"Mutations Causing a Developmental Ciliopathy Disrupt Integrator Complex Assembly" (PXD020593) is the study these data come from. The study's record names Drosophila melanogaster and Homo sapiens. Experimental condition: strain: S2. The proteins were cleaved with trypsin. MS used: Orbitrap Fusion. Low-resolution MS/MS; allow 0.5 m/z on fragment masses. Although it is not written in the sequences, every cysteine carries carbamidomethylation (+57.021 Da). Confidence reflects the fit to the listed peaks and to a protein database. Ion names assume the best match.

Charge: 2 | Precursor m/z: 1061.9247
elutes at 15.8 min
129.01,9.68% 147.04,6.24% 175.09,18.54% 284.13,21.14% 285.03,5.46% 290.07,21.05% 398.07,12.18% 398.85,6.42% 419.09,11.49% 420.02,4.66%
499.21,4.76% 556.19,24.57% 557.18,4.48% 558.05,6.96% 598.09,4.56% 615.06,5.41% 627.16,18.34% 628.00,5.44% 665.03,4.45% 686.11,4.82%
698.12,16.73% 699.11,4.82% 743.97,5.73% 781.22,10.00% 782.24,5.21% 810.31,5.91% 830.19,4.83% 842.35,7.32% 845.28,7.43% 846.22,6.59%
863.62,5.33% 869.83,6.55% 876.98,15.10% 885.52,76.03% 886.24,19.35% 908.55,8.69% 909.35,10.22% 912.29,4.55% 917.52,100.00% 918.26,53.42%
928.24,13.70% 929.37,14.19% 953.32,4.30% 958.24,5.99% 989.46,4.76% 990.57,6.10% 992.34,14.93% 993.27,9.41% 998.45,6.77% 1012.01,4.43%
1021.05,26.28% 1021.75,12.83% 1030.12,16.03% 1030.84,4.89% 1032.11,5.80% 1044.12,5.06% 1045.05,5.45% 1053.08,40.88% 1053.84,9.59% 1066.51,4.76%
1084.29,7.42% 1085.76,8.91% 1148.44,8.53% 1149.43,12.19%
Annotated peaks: y1 = 175.09, y3 = 419.09, y4 = 556.19, y5 = 627.16, y6 = 698.12, y7 = 845.28, y8 = 992.34, y10 = 1148.44, b7-NH3 = 830.19, b8-H2O = 886.24, b9-NH3 = 958.24, y2 or b2 = 290.07, y17++ or b17++ = 917.52, prec-H2O++ = 1053.08, y4 M+1 = 557.18, y5 M+1 = 628.00, y6 M+1 = 699.11, y8 M+1 = 993.27
First choice: ECPGENCGAGVFM(+15.99)AAHEDR (99%)
Modifications: oxidation on M13 | Chemical formula: C84H127N27O32S3 | Theoretical neutral mass: 2121.8303 Da | Share of listed intensity explained: 41% | Bonds covered: 8 of 18 | Source protein: Ubiquitin-ribosomal protein eS31 fusion protein (RpS27A, P15357) | Measured neutral mass: 2121.835 Da